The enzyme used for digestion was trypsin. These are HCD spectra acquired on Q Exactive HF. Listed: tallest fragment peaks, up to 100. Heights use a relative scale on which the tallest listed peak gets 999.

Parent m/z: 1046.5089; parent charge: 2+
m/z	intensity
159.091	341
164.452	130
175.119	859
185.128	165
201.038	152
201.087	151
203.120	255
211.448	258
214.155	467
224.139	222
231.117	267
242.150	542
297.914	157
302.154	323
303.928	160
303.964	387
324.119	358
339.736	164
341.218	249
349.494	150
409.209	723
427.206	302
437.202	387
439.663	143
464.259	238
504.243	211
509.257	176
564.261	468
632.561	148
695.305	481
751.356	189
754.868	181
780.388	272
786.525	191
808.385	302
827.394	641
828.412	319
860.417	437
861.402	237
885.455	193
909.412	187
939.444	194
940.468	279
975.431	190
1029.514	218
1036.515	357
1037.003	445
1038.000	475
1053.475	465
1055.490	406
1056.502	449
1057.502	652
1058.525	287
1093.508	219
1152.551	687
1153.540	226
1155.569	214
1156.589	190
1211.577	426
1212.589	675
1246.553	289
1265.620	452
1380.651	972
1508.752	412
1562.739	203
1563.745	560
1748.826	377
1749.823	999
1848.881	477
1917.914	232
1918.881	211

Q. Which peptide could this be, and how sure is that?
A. [-17.0265]-QPDLFKDIVNMLMHHDR
Confidence: almost certain, 99%

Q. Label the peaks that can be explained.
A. 175.12 -> y1 | 427.21 -> y3 | 564.26 -> y4 | 695.31 -> y5 | 808.39 -> y6 | 939.44 -> y7 | 1053.48 -> y8 | 1152.55 -> y9 | 1265.62 -> y10 | 1380.65 -> y11 | 1508.75 -> y12 | 754.87 -> y12²⁺ | 828.41 -> y13²⁺ | 324.12 -> b3 | 437.20 -> b4 | 827.39 -> b7 | 940.47 -> b8 | 1917.91 -> b16 | 409.21 -> a4 | 1038.00 -> precursor-NH3²⁺

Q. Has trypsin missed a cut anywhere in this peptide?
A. It contains 1, located after K6.

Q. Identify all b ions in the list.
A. b3, b4, b7, b8 and b16.

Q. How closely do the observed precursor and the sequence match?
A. m/z calculated: 1046.5088. Resulting error: +0.1 ppm.